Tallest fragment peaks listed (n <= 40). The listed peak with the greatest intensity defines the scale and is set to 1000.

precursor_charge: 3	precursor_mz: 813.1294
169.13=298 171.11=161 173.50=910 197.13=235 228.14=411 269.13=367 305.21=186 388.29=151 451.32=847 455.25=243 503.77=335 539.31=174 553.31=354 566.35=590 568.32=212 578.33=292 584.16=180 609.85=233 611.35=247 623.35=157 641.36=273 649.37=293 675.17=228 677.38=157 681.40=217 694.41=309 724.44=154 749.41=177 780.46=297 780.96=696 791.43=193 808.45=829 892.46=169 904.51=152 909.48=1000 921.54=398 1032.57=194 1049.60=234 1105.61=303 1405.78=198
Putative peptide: LGGLTQAPGNPVLAVQINQDK[+304.2071], near certain, 99%
Mods: a TMTpro tag on K21 | Elemental formula: C101[13C]7H182N28[15N]2O33 | Calculated monoisotopic mass: 2436.3661 Da | Precursor mass error: +0.1 ppm | Share of listed intensity explained: 62% | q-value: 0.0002 | Protein match: Splicing factor U2AF 65 kDa subunit (U2af2, P26369) | Protein positions: 175-195 | Organism: Mus musculus | Order taken from the database: L1-G2, L4-A7, P8-N10, P11-V12, L13-V15
Peak identities: y1+ 451.32; y2+ 566.35; y3+ 694.41; y4+ 808.45; y5+ 921.54; y6+ 1049.60; b2+ 171.11; b3+ 228.14; b7+ 641.36; b10+ 909.48; b12+ 1105.61; y3-NH3+ 677.38; y4-NH3+ 791.43; y5-NH3+ 904.51; y6-NH3+ 1032.57; b6-NH3+ 553.31; b7-H2O+ 623.35; b10-NH3+ 892.46; int. PV-CO 169.13; int. PV 197.13; int. PGN 269.13; int. PGNPVL 578.33; tag ion 305.21

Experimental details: The material is from Mus musculus. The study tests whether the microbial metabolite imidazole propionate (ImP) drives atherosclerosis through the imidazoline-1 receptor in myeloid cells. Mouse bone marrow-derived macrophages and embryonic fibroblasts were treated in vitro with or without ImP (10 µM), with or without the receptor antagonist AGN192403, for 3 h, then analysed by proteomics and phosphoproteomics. Cleavage enzyme: trypsin. Precursors were fragmented using HCD; instrument: Orbitrap Fusion.